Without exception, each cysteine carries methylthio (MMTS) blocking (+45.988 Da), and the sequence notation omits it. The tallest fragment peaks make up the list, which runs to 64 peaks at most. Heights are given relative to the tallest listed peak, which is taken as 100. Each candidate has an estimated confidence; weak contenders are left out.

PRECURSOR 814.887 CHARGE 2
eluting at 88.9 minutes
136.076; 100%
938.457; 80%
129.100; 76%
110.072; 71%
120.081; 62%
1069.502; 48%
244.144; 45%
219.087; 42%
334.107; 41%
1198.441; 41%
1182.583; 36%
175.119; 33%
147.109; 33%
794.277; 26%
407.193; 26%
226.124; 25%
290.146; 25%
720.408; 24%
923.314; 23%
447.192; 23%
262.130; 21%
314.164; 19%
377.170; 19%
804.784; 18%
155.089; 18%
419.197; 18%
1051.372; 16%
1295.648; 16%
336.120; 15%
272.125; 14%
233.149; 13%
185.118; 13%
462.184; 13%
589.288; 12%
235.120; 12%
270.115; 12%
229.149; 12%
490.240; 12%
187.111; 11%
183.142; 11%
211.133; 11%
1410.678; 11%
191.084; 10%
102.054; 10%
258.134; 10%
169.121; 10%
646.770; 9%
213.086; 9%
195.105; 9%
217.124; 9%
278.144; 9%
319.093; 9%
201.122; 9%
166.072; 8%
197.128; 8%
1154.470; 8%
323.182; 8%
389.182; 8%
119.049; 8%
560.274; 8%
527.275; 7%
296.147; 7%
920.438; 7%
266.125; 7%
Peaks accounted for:
m/z 102.054: Imm-E
m/z 136.076: Imm-Y
m/z 175.119: y1
m/z 191.084: a2
m/z 334.107: b3
m/z 419.197: a4
m/z 447.192: b4
m/z 560.274: b5
m/z 920.438: y8-H2O
m/z 938.457: y8
m/z 1069.502: y9
m/z 1182.583: y10
m/z 1410.678: y12
Assignment: M(+15.99)ADIIMPVTSSYER (confidence 90%)
Modified residues: oxidation on M1; Theoretical neutral mass: 1627.7586 Da; Intensity explained: 31%; Cleavages seen: 6 of 13; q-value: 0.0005; Precursor neutral mass: 1627.759 Da; Residues whose order the peaks leave open: M1-A2, P7-E13

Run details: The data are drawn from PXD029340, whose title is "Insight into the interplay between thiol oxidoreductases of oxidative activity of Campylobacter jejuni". The sample is from Campylobacter jejuni subsp. jejuni 81116. Periplasmic extracts (TSE osmotic shock), TCA precipitation, TCEP reduction, MMTS blocking, trypsin digestion, Oasis SPE; nanoAcquity UPLC BEH C18 (160 min ACN gradient) coupled to Q Exactive; pooled samples also measured in three m/z ranges. Conditions of this sample: strain: 81116; genome: CP000814; material: cells; extract: periplasmic proteins (osmotic shock, TCA precipitation); medium: BHI with 5% fetal bovine serum; time: 16-18 h; setting: microaerobic, 37 °C. Peptides were produced with trypsin as the protease. Measurements were performed with Q Exactive as the instrument.